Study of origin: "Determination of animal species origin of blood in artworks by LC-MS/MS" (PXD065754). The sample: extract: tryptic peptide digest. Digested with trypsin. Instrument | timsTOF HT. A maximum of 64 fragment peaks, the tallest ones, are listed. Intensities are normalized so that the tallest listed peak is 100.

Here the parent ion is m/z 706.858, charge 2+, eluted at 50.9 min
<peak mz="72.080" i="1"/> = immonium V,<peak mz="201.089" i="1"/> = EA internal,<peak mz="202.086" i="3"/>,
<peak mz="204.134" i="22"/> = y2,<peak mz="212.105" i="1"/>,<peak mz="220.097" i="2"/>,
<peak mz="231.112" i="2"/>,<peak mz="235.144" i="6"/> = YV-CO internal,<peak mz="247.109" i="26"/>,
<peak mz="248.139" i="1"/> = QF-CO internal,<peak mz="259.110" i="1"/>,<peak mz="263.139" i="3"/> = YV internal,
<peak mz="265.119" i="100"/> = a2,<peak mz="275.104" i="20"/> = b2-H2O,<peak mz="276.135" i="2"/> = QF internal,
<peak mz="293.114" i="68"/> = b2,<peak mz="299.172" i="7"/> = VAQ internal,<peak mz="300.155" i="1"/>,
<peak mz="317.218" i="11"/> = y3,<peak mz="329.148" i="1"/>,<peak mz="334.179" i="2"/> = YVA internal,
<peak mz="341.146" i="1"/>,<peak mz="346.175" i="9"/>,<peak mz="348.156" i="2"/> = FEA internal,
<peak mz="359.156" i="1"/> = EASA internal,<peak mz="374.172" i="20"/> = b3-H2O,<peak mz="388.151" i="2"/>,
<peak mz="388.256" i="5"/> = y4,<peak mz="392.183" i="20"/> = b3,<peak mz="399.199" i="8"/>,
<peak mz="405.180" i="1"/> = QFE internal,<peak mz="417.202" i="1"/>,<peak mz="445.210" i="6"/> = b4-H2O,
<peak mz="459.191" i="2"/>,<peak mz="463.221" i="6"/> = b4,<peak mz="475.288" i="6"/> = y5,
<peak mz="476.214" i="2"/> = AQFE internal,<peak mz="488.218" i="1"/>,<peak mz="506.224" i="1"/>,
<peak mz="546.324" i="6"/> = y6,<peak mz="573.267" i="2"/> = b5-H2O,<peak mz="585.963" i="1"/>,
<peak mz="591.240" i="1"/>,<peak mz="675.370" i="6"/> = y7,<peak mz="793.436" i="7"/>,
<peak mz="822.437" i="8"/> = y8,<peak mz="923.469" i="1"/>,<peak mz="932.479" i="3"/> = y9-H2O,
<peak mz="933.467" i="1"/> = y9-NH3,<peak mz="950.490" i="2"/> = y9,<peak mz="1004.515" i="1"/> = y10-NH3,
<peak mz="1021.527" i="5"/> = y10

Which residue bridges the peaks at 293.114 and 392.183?
The gap equals 99.069 and corresponds to valine (V), which has a residue mass of 99.068.

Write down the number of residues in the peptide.
13 residues.

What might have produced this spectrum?
EYVAQFEASALGK
ID confidence: 99%

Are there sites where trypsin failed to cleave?
It has none.

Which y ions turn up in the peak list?
y2, y3, y4, y5, y6, y7, y8, y9 and y10.

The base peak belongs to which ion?
That's a2 at m/z 265.119, in other words the first 2 residues (EY), charge 1+, minus CO.

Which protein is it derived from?
Apolipoprotein A-I (APOA1, A0ABI7YH13, Felis catus), residues 101 to 113.